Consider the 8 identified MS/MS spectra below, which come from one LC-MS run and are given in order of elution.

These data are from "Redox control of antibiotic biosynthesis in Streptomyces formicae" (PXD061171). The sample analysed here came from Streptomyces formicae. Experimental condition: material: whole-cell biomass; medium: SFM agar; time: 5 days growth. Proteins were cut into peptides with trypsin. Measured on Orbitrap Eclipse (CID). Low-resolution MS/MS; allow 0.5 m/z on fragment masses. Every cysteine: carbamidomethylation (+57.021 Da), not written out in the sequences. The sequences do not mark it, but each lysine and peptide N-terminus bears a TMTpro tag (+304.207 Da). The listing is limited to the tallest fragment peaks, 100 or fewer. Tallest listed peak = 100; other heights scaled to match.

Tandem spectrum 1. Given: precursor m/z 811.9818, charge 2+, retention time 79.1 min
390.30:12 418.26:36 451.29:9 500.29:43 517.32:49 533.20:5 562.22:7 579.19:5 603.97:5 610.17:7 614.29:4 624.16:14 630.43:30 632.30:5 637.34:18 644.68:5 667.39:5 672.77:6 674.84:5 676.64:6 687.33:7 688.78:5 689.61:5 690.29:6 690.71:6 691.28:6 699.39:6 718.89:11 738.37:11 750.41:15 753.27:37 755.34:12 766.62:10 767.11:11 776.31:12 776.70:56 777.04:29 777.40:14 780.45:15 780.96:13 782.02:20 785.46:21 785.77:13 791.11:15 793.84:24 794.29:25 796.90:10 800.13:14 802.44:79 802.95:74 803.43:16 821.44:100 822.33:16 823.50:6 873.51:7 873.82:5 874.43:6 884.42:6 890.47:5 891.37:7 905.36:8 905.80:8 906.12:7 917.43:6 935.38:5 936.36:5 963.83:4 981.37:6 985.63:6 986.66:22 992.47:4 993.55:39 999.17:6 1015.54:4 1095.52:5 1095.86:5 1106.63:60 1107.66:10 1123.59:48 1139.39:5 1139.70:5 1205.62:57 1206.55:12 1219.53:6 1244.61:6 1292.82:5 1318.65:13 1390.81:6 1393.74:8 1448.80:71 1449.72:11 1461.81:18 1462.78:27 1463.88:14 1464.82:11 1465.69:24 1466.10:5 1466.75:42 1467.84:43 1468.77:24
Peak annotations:
| m/z | ion |
|---|---|
| 500.29 | y4+ |
| 637.34 | y5+ |
| 750.41 | y6+ |
| 821.44 | y7+ |
| 993.55 | y9+ |
| 1106.63 | y10+ |
| 1205.62 | y11+ |
| 418.26 | b1+ |
| 517.32 | b2+ |
| 630.43 | b3+ |
| 687.33 | b4+ |
| 802.44 | b5+ |
| 873.51 | b6+ |
| 986.66 | b7+ |
| 1123.59 | b8+ |
| 1448.80 | b11+ |
| 785.46 | b5-NH3+ |
| 390.30 | a1+ |
| 802.95 | precursor-H2O++ |
| 822.33 | y7+ isotope |
| 1107.66 | y10+ isotope |
| 1206.55 | y11+ isotope |
| 1449.72 | b11+ isotope |
Best match: LVIGDALHPLDR (99%)

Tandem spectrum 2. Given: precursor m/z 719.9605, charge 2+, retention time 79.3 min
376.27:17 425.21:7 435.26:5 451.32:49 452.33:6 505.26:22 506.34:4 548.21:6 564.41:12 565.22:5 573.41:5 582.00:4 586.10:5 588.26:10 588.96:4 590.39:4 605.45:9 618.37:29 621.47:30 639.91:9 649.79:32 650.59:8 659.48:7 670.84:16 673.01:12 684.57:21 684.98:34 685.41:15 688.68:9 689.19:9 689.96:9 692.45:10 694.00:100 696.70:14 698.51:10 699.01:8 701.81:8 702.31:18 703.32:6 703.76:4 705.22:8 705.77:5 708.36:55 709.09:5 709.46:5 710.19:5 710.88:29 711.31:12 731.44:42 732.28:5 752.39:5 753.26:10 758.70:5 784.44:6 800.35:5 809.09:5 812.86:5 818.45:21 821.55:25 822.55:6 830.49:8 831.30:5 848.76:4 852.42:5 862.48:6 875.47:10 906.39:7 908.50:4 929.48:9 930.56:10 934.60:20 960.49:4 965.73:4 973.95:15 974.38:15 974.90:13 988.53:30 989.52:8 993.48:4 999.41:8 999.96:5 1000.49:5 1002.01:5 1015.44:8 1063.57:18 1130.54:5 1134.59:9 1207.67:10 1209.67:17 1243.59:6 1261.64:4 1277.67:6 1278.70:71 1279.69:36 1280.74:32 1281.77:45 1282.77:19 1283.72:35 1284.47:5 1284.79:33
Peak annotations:
| m/z | ion |
|---|---|
| 451.32 | y1+ |
| 564.41 | y2+ |
| 621.47 | y3+ |
| 708.36 | y4+ |
| 821.55 | y5+ |
| 934.60 | y6+ |
| 1063.57 | y7+ |
| 376.27 | b1+ |
| 505.26 | b2+ |
| 618.37 | b3+ |
| 731.44 | b4+ |
| 818.45 | b5+ |
| 875.47 | b6+ |
| 988.53 | b7+ |
| 590.39 | a3+ |
| 710.88 | precursor-H2O++ |
| 452.33 | y1+ isotope |
| 506.34 | b2+ isotope |
| 565.22 | y2+ isotope |
| 732.28 | b4+ isotope |
| 822.55 | y5+ isotope |
| 989.52 | b7+ isotope |
Best match: AELLSGLK (99%)

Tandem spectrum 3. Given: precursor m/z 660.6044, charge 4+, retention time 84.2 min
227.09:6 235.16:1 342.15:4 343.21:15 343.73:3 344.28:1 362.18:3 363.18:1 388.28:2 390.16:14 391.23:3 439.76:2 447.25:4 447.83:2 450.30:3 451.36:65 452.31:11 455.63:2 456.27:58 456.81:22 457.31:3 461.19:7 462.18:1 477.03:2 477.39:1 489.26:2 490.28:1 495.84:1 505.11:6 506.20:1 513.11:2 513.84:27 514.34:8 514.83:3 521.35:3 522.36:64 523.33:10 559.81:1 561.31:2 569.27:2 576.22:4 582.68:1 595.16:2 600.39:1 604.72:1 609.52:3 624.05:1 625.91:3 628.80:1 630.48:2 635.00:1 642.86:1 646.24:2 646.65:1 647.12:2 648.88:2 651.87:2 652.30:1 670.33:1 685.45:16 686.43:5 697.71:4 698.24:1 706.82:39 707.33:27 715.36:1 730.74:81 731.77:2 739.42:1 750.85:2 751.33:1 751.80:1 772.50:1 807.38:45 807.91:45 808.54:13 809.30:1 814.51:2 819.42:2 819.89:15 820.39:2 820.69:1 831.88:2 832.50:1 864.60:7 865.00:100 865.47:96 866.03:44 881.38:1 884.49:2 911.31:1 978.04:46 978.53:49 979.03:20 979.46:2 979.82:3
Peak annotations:
| m/z | ion |
|---|---|
| 451.36 | y1+ |
| 522.36 | y2+ |
| 685.45 | y3+ |
| 343.21 | y3++ |
| 456.27 | y5++ |
| 513.84 | y6++ |
| 831.88 | y12++ |
| 807.38 | b14++ |
| 865.00 | b15++ |
| 978.04 | b17++ |
| 452.31 | y1+ isotope |
| 523.33 | y2+ isotope |
| 686.43 | y3+ isotope |
Best match: AGGAVAFVDAEHALDPEYAK (99%)

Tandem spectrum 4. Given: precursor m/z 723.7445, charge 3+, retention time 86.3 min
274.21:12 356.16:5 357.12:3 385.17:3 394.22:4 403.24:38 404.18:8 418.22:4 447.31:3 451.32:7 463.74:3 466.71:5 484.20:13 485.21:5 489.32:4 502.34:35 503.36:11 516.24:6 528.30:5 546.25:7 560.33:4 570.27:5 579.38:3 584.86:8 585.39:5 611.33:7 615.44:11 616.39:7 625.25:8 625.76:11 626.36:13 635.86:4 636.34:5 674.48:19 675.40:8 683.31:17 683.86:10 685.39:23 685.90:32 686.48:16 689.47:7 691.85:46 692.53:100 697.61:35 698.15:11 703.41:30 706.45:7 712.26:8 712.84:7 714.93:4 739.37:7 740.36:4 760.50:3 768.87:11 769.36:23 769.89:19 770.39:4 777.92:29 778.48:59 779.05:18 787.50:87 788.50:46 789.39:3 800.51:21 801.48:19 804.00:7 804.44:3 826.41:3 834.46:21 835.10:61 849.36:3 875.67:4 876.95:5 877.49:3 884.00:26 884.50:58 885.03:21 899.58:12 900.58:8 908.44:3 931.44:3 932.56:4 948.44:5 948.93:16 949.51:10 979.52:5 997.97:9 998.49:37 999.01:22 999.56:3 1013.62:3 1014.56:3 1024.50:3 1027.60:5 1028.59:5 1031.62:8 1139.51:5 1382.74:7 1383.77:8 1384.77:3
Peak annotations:
| m/z | ion |
|---|---|
| 274.21 | y2+ |
| 403.24 | y3+ |
| 502.34 | y4+ |
| 615.44 | y5+ |
| 686.48 | y6+ |
| 800.51 | y7+ |
| 899.58 | y8+ |
| 1027.60 | y9+ |
| 1382.74 | y12+ |
| 691.85 | y12++ |
| 447.31 | b2+ |
| 560.33 | b3+ |
| 674.48 | b5+ |
| 787.50 | b6+ |
| 1013.62 | b8+ |
| 635.86 | b10++ |
| 685.39 | b11++ |
| 777.92 | b13++ |
| 834.46 | b14++ |
| 884.00 | b15++ |
| 948.93 | b16++ |
| 998.49 | b17++ |
| 404.18 | y3+ isotope |
| 503.36 | y4+ isotope |
| 675.40 | b5+ isotope |
| 788.50 | b6+ isotope |
| 900.58 | y8+ isotope |
Best match: AALGGLPEEQVNALVEVR (99%)

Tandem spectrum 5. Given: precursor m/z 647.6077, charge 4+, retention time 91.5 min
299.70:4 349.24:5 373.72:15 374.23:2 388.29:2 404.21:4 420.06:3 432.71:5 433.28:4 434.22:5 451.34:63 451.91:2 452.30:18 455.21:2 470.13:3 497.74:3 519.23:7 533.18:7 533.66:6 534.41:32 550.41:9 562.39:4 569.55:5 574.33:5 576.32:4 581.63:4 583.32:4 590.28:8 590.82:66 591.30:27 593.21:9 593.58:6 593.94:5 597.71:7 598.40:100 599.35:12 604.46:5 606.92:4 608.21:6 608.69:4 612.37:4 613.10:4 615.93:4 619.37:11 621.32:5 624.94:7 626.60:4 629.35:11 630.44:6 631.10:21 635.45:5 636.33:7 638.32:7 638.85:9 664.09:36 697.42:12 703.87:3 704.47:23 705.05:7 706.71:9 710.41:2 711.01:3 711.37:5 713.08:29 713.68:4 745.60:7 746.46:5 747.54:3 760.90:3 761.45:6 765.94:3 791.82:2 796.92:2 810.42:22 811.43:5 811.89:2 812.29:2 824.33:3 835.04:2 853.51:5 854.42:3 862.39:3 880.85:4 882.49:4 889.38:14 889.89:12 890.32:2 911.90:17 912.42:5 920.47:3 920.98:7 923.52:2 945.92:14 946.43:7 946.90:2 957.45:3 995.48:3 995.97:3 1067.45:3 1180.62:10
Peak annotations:
| m/z | ion |
|---|---|
| 451.34 | y1+ |
| 598.40 | y2+ |
| 697.42 | y3+ |
| 810.42 | y4+ |
| 704.47 | y10++ |
| 853.51 | y13++ |
| 882.49 | b5+ |
| 1180.62 | b8+ |
| 590.82 | b8++ |
| 889.38 | b14++ |
| 945.92 | b15++ |
| 534.41 | y7++ or b7++ |
| 599.35 | y2+ isotope |
| 811.43 | y4+ isotope |
Best match: FPVSM[+15.9949]GQLPENADALVFK (99%)

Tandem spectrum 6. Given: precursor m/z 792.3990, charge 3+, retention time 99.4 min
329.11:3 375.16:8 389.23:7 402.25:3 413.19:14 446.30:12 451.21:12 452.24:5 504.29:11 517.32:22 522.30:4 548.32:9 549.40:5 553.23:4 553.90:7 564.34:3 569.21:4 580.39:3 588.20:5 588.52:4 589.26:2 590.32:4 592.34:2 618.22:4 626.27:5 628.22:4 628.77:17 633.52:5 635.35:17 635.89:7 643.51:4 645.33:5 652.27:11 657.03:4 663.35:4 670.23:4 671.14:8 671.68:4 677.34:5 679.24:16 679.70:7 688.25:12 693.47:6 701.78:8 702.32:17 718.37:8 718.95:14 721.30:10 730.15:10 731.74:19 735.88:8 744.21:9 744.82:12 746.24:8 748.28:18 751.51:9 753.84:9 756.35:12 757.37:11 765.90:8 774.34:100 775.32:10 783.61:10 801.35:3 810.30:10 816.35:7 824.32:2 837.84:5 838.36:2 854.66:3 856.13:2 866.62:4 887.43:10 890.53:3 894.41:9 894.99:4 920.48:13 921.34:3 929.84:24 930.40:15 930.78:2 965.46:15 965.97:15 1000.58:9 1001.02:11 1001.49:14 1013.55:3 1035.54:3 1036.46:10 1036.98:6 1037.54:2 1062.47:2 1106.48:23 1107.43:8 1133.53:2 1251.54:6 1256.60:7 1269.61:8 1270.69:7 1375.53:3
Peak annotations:
| m/z | ion |
|---|---|
| 375.16 | y3+ |
| 446.30 | y4+ |
| 517.32 | y5+ |
| 816.35 | y8+ |
| 887.43 | y9+ |
| 1000.58 | y10+ |
| 1269.61 | y13+ |
| 635.35 | y13++ |
| 504.29 | b3+ |
| 748.28 | b5+ |
| 920.48 | b7+ |
| 1106.48 | b8+ |
| 688.25 | b11++ |
| 744.82 | b12++ |
| 894.41 | b15++ |
| 929.84 | b16++ |
| 965.46 | b17++ |
| 1001.49 | b18++ |
| 1036.46 | b19++ |
| 735.88 | b12-H2O++ |
| 921.34 | b7+ isotope |
| 1107.43 | b8+ isotope |
| 1270.69 | y13+ isotope |
Best match: GAAEDGDWPTALADLAAAAER (99%)

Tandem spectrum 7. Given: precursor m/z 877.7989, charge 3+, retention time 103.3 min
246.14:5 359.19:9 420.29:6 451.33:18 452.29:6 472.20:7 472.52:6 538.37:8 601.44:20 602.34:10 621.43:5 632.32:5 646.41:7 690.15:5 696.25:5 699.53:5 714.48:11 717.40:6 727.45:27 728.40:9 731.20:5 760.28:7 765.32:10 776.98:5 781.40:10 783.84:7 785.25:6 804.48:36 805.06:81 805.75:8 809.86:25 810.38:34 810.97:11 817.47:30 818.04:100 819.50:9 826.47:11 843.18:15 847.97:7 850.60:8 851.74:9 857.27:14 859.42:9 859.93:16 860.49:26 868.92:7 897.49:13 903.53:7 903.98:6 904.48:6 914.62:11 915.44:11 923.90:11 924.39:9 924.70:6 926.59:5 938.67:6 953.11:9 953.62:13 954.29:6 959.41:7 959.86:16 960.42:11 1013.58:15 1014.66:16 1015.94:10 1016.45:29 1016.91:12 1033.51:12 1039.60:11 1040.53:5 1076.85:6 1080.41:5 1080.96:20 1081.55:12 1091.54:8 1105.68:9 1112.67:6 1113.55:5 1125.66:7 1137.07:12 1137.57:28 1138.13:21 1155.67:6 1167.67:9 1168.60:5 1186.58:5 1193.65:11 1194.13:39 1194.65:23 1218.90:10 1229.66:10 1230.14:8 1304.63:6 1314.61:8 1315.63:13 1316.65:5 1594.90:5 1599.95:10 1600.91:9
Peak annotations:
| m/z | ion |
|---|---|
| 246.14 | y2+ |
| 359.19 | y3+ |
| 472.20 | y4+ |
| 601.44 | y5+ |
| 714.48 | y6+ |
| 914.62 | y8+ |
| 1013.58 | y9+ |
| 1112.67 | y10+ |
| 819.50 | b6+ |
| 1033.51 | b8+ |
| 760.28 | b12++ |
| 810.38 | b13++ |
| 859.93 | b14++ |
| 923.90 | b15++ |
| 959.86 | b16++ |
| 1015.94 | b17++ |
| 1080.96 | b18++ |
| 1137.57 | b19++ |
| 1193.65 | b20++ |
| 897.49 | y8-NH3+ |
| 850.60 | b14-H2O++ |
| 602.34 | y5+ isotope |
Best match: TGGAVEDVNDEQVVEAIELLAR (90%)

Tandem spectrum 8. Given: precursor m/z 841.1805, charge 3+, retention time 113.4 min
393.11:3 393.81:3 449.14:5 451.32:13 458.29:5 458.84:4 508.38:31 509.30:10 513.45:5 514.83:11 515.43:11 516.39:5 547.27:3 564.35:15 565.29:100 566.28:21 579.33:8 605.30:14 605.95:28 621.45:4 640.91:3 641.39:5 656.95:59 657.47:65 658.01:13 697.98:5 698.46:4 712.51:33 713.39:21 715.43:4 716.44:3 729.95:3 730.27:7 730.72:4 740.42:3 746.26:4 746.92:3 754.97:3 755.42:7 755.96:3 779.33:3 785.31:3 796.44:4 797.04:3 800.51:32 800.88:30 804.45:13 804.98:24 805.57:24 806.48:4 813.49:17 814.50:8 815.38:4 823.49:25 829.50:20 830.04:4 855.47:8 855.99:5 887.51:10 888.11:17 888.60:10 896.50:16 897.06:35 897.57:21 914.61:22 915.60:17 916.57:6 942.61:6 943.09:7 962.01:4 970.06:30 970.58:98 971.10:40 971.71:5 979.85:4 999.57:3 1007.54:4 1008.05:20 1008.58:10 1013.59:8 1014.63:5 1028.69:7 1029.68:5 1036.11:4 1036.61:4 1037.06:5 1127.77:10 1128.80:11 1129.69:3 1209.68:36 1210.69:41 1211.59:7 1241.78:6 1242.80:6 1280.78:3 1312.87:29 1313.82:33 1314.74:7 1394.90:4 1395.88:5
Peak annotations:
| m/z | ion |
|---|---|
| 451.32 | y1+ |
| 508.38 | y2+ |
| 565.29 | y3+ |
| 712.51 | y4+ |
| 813.49 | y5+ |
| 914.61 | y6+ |
| 1013.59 | y7+ |
| 1209.68 | y9+ |
| 605.30 | y9++ |
| 1280.78 | y10+ |
| 640.91 | y10++ |
| 1394.90 | y11+ |
| 697.98 | y11++ |
| 1028.69 | b7+ |
| 514.83 | b7++ |
| 1127.77 | b8+ |
| 1241.78 | b9+ |
| 621.45 | b9++ |
| 1312.87 | b10+ |
| 656.95 | b10++ |
| 754.97 | b12++ |
| 804.98 | b13++ |
| 1008.05 | b17++ |
| 1036.11 | b18++ |
| 513.45 | b2-H2O+ |
| 970.06 | b16-H2O++ |
| 896.50 | y6-H2O+ or b15-H2O++ |
| 897.57 | b6-H2O+ or y6-NH3+ |
| 509.30 | y2+ isotope |
| 566.28 | y3+ isotope |
| 814.50 | y5+ isotope |
| 1014.63 | y7+ isotope |
| 1029.68 | b7+ isotope |
Best match: LLALAELVNAPVVTTFGGK (99%)